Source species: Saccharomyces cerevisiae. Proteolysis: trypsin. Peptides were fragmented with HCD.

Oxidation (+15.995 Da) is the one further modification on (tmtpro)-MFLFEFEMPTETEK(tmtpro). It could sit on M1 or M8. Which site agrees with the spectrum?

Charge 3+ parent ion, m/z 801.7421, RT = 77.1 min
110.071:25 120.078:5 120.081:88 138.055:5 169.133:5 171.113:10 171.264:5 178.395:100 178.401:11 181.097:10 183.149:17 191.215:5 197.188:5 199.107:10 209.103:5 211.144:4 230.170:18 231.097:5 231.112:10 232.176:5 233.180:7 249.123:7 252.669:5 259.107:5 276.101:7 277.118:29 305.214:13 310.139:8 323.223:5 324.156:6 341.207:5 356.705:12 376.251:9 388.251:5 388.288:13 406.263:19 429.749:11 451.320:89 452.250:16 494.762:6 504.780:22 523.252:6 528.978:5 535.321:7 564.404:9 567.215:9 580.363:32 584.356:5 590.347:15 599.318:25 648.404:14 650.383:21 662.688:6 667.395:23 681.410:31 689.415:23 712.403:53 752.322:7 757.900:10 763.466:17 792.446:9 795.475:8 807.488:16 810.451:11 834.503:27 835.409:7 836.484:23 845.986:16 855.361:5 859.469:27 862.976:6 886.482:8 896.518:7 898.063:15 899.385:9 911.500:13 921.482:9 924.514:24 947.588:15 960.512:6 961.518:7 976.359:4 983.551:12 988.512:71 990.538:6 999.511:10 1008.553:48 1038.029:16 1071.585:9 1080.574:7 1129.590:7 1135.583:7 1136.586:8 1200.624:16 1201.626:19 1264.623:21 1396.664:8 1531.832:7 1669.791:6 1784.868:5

A modification at M1 accounts for b3 at 712.403, b4 at 859.469 and b5 at 988.512, whereas one at M8 does not. The site is M1: (tmtpro)-M(ox)FLFEFEMPTETEK(tmtpro).

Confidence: 0.99
Peak assignments: 451.320 y1; 120.081 imm. F; 988.512 b5; 712.403 b3; 1008.553 y6; 580.363 y2; 681.410 y3; 859.469 b4; 599.318 b2; 924.514 b5-CH4SO; 504.780 y6²⁺; 1264.623 b7; 1201.626 b7-CH4SO 13C; 452.250 b1; 1200.624 b7-CH4SO; 648.404 b3-CH4SO; 305.214 cleaved tag; 911.500 y5; 810.451 y4; 1071.585 b6-CH4SO; 792.446 y4-H2O; 1136.586 b6 13C; 795.475 b4-CH4SO; 1135.583 b6; 961.518 a5 13C; 535.321 b2-CH4SO; 990.538 y6-H2O; 960.512 a5; 341.207 y3²⁺